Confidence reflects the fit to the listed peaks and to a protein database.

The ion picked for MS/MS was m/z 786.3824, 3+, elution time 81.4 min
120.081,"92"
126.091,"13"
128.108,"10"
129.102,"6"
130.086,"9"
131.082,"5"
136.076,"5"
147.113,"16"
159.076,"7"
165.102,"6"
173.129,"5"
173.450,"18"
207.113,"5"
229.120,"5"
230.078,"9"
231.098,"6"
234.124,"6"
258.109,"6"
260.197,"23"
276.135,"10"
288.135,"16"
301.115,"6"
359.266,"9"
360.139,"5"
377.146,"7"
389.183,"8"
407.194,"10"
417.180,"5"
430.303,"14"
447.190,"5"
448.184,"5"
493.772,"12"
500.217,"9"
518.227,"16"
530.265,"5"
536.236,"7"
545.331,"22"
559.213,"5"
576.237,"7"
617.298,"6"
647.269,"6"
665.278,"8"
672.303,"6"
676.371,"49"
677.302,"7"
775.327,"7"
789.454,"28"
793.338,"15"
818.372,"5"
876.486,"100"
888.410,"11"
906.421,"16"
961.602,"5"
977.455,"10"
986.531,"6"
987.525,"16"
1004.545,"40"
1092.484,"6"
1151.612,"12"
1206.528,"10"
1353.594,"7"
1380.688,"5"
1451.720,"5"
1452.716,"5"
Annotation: 147.113 -> y1 +K, 359.266 -> y3 +IV, 430.303 -> y4 +A, 545.331 -> y5 +D, 676.371 -> y6 +M, 789.454 -> y7 +I, 1451.720 -> y13, 159.076 -> b2 +AS, 407.194 -> b4 +FT, 536.236 -> b5 +E, 665.278 -> b6 +E, 793.338 -> b7 +Q, 906.421 -> b8 +L, 129.102 -> y1-H2O, 130.086 -> y1-NH3, 288.135 -> b3-H2O, 389.183 -> b4-H2O, 518.227 -> b5-H2O, 647.269 -> b6-H2O, 775.327 -> b7-H2O, 888.410 -> b8-H2O, 131.082 -> a2, 230.078 -> internal DN, 231.098 -> internal TE, 258.109 -> internal EQ, 276.135 -> internal FQ, 360.139 -> internal TEE, 377.146 -> internal DNF, 120.081 -> immonium F, 1452.716 -> y13 13C
Putative IDs:
* ASFTEEQLSDNFQAIMDAIVK [98%]
Calculated mass: 2356.1257 Da; Precursor error: -0.1 ppm; Intensity explained: 52%; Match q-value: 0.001; Measured neutral mass: 2356.125 Da; Stretches of unproven order: A1-S2, F3-T4, S9-A14, I19-V20

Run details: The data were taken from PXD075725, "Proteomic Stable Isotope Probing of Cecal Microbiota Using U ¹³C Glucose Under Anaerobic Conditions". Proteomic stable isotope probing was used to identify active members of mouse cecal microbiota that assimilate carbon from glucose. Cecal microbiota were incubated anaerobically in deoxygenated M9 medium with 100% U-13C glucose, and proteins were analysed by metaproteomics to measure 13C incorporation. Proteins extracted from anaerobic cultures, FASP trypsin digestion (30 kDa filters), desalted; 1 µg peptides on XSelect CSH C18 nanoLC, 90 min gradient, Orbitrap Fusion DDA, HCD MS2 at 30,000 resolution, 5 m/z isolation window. Conditions of this sample: organism: mouse cecal microbiota; treatment: 100% U-13C glucose labelling; medium: deoxygenated M9 medium with 0.3 g/L sodium thioglycolate; setting: anaerobic incubation. Proteolysis was carried out with trypsin. Setup: Orbitrap Fusion Lumos, HCD.